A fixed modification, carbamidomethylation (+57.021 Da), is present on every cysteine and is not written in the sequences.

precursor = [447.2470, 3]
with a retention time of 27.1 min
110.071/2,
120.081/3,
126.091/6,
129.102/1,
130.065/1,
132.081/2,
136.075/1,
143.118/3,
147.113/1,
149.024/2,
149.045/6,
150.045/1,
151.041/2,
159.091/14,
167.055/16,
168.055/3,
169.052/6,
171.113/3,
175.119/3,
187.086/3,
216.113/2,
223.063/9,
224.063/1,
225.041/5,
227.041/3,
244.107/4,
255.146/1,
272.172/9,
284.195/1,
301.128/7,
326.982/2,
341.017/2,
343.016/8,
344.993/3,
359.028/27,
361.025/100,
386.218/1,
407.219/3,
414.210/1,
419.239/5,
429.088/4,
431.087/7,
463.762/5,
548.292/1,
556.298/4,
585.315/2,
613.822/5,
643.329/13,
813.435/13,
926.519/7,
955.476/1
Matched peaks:
  159.091 imm(W)
  643.329 y5
  813.435 y6
  272.172 y2
  301.128 int(GGW)
  926.519 y7
  126.091 imm(K(ac)-NH3)
  613.822 y10^2
  463.762 y7^2
  419.239 y3
  556.298 y4
  171.113 b2
  407.219 y6^2
  175.119 y1
  120.081 imm(F)
  143.118 a2
  110.071 imm(H)
  585.315 y9^2
  548.292 y8-NH3^2
  414.210 b4
  255.146 y2-NH3
  386.218 a4
Peptide candidates:
* IGGWLK(ac)SHFPR | 99%
PTMs: acetylation on K6
Molecular formula: C64H94N18O14
Monoisotopic mass: 1338.7197 Da
Error: -0.4 ppm
Bonds covered: 9 of 10
Protein's organism: Streptomyces coelicolor

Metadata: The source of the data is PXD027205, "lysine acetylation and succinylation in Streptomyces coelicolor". The biological material was derived from Streptomyces coelicolor. Sample conditions: strain: M145; material: mycelium cells; medium: TSB with 50 mM glucose; time: log phase, 2 days. Enzymatic digestion was performed using trypsin. Fragmentation was carried out by HCD, with Q Exactive HF-X as the instrument.